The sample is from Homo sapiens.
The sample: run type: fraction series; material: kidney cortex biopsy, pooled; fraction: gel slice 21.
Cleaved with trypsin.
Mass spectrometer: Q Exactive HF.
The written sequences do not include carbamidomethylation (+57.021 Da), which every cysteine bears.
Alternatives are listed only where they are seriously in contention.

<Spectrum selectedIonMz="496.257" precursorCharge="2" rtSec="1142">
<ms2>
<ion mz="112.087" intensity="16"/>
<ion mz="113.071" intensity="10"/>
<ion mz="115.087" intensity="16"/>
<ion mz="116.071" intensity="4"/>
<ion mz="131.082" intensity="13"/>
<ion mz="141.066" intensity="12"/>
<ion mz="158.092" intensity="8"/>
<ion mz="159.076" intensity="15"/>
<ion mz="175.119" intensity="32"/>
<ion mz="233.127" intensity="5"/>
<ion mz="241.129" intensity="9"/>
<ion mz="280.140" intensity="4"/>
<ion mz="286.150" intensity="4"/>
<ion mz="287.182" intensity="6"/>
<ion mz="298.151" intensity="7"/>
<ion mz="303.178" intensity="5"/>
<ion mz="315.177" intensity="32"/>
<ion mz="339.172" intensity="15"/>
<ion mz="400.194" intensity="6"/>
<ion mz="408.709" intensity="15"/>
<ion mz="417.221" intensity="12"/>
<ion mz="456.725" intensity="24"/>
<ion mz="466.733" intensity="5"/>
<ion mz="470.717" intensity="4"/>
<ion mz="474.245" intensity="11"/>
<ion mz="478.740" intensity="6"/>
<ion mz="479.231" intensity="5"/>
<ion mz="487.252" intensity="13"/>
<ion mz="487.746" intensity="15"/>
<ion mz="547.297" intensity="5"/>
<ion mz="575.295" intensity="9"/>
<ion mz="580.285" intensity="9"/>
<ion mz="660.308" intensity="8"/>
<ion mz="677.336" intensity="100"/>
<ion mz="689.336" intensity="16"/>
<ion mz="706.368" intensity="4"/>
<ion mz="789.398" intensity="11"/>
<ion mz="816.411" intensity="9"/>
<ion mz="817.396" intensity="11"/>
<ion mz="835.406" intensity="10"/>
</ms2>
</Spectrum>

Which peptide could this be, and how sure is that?
GTRPYNQR
P(correct): 0.99

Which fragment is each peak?
677.336 [y5], 175.119 [y1], 315.177 [b3], 112.087 [immonium R-NH3], 689.336 [b6], 408.709 [y6-NH3²⁺], 159.076 [b2], 339.172 [y5²⁺], 487.746 [precursor-NH3²⁺], 131.082 [a2], 487.252 [precursor-H2O²⁺], 141.066 [b2-H2O], 417.221 [y3], 817.396 [b7], 789.398 [a7], 816.411 [y6-NH3], 575.295 [b5], 580.285 [y4], 158.092 [y1-NH3], 660.308 [y5-NH3], 298.151 [b3-NH3], 287.182 [a3], 400.194 [y3-NH3], 547.297 [a5], 303.178 [y2], 286.150 [y2-NH3]

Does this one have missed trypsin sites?
The peptide contains none.